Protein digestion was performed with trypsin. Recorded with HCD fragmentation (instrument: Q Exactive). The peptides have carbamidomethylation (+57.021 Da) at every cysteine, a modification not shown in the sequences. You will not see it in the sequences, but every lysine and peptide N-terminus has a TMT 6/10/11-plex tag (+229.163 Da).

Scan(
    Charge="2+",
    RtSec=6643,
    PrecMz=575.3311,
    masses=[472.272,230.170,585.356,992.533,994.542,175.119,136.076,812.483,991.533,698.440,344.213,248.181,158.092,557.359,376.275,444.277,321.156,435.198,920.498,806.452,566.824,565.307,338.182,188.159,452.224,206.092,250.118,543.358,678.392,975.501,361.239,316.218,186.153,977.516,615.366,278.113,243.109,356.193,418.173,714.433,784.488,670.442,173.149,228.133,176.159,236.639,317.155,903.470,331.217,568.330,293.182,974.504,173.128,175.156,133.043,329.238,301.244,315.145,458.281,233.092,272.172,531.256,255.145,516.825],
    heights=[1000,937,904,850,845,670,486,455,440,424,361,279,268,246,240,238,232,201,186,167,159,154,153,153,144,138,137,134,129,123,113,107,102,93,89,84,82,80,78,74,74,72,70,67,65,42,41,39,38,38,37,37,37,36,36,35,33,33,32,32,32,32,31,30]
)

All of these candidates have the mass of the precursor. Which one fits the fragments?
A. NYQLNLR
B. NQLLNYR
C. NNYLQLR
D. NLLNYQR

Which one? B, NQLLNYR. The counts of b and y ions that match are 3 for A, 11 for B, 3 for C and 3 for D.

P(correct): 0.99
Annotation:
136.076: imm(Y)
158.092: y1-NH3
175.119: y1
228.133: internal LN
230.170: intact tag
250.118: internal NY-CO
278.113: internal NY
316.218: a1
321.156: y2-NH3
338.182: y2
344.213: b1
435.198: y3-NH3
444.277: a2
452.224: y3
472.272: b2
557.359: a3
565.307: y4
566.824: precursor-NH3++
568.330: b3-NH3
585.356: b3
670.442: a4
678.392: y5
698.440: b4
784.488: a5
806.452: y6
812.483: b5